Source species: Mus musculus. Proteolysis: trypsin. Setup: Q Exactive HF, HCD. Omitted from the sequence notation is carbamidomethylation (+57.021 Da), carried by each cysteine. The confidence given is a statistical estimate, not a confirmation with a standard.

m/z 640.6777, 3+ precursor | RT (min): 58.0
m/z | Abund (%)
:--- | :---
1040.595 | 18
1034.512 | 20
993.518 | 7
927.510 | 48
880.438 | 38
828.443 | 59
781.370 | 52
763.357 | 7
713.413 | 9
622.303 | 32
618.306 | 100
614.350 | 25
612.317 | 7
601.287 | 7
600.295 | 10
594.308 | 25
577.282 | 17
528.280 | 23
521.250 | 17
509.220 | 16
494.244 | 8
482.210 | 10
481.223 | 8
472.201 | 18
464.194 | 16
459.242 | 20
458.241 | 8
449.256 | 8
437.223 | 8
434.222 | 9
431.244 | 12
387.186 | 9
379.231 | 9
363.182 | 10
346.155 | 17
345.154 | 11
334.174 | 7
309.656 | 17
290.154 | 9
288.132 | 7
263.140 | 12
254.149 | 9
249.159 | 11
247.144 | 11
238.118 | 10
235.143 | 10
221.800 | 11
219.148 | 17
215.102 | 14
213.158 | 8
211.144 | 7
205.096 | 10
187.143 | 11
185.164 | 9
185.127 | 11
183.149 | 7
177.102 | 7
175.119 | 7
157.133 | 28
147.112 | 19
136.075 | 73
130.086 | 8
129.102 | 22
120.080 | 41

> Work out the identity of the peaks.
147.112 → y1
363.182 → y3
434.222 → y4
521.250 → y5
618.306 → y6
309.656 → y6 2+
781.370 → y7
880.438 → y8
993.518 → y9
614.350 → b6
713.413 → b7
828.443 → b8
927.510 → b9
1040.595 → b10
129.102 → y1-H2O
130.086 → y1-NH3
346.155 → y3-NH3
600.295 → y6-H2O
601.287 → y6-NH3
763.357 → y7-H2O
211.144 → b2-NH3
185.164 → VI-CO internal
213.158 → VI internal
215.102 → VD internal
387.186 → VTEG internal
472.201 → PSATD internal
136.075 → immonium Y

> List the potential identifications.
  KVTEGVVDVIVYPSATDK: high

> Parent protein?
Probable RNA-binding protein 46 (Rbm46, P86049), residues 163 to 180.

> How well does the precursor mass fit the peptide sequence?
The calculated m/z comes out at 640.6823, for an error of -7.2 ppm.

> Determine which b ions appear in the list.
b6, b7, b8, b9 and b10.